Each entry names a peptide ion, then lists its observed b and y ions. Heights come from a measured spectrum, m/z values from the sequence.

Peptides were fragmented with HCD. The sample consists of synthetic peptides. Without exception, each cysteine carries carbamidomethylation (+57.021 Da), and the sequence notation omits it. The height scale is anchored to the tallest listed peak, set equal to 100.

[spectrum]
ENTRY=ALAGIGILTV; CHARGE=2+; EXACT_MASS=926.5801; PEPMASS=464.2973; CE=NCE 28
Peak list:
118.086 = 38 <y1>; 185.128 = 43 <b2>; 219.134 = 100 <y2>; 313.187 = 21 <b4>
332.218 = 13 <y3>; 426.271 = 10 <b5>; 483.293 = 40 <b6>; 596.377 = 34 <b7>
709.461 = 9 <b8>

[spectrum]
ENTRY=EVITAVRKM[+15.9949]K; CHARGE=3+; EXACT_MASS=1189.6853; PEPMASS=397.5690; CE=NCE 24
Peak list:
229.118 = 3 <b2>; 339.210 = 3 <y5^2+>; 374.729 = 20 <y6^2+>; 425.252 = 100 <y7^2+>
481.794 = 71 <y8^2+>; 531.329 = 3 <y9^2+>; 748.450 = 2 <y6>

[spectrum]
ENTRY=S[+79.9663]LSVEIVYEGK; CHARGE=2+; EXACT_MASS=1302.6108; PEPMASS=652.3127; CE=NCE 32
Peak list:
147.113 = 20 <y1>; 204.134 = 59 <y2>; 281.090 = 27 <b2>; 333.177 = 31 <y3>
368.122 = 13 <b3>; 496.240 = 65 <y4>; 595.309 = 52 <y5>; 708.393 = 47 <y6>
837.435 = 100 <y7>; 936.504 = 35 <y8>; 1023.536 = 37 <y9>

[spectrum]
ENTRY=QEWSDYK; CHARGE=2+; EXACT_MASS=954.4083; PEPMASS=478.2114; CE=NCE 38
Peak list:
147.113 = 56 <y1>; 258.108 = 5 <b2>; 310.176 = 100 <y2>; 425.203 = 13 <y3>
512.235 = 34 <y4>; 698.314 = 13 <y5>; 827.357 = 2 <y6>

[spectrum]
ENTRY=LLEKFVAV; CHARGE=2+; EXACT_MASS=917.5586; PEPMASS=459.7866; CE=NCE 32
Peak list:
118.086 = 84 <y1>; 189.123 = 85 <y2>; 227.175 = 66 <b2>; 356.218 = 10 <b3>
403.245 = 18 <y7^2+>; 435.260 = 9 <y4>; 484.313 = 14 <b4>; 563.355 = 31 <y5>
631.381 = 46 <b5>; 692.398 = 100 <y6>; 730.450 = 34 <b6>; 801.487 = 22 <b7>
805.482 = 32 <y7>